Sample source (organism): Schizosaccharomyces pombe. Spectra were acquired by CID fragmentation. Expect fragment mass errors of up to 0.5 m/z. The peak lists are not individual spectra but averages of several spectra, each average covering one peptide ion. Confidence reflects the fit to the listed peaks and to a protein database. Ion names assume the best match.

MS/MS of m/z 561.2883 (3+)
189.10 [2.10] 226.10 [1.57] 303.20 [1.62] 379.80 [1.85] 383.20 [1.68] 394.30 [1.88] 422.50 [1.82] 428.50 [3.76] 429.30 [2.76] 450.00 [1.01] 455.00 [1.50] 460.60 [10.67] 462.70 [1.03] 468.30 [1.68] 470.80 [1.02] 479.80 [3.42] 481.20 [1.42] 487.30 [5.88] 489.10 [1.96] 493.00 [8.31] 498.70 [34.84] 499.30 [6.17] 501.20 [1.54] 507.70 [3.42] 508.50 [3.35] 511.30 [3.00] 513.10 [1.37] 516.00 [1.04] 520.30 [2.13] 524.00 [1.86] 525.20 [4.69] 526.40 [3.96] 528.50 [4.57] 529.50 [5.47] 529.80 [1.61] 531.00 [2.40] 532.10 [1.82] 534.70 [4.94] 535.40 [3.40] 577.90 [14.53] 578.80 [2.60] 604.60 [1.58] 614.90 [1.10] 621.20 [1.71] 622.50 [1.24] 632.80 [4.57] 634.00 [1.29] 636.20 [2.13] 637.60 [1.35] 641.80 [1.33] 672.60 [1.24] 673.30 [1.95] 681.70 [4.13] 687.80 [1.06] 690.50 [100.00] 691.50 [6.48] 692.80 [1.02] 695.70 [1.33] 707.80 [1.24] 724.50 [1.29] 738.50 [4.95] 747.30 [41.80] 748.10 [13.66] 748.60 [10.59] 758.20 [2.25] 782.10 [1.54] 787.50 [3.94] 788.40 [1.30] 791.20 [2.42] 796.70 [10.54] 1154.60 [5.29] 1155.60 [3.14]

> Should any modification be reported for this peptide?
No, there is none to report.

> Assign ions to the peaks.
520.30,y5
758.20,y7
479.80,y9^2
529.50,y10^2
1154.60,y11
577.90,y11^2
690.50,y13^2
460.60,y13^3
747.30,y14^2
498.70,y14^3
791.20,y15^2
189.10,b2
738.50,y14-H2O^2
511.30,b5-NH3
493.00,y14-H2O^3 or y14-NH3^3
1155.60,y11 13C

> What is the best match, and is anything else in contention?
1) TSNPQPVTVHTTNSAK - very strong, 99%

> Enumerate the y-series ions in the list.
y5, y7, y9, y10, y11, y13, y14 and y15.

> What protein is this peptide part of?
UPF0744 protein C106.03 (SPBC106.03, Q9URV8), residues 29 to 44.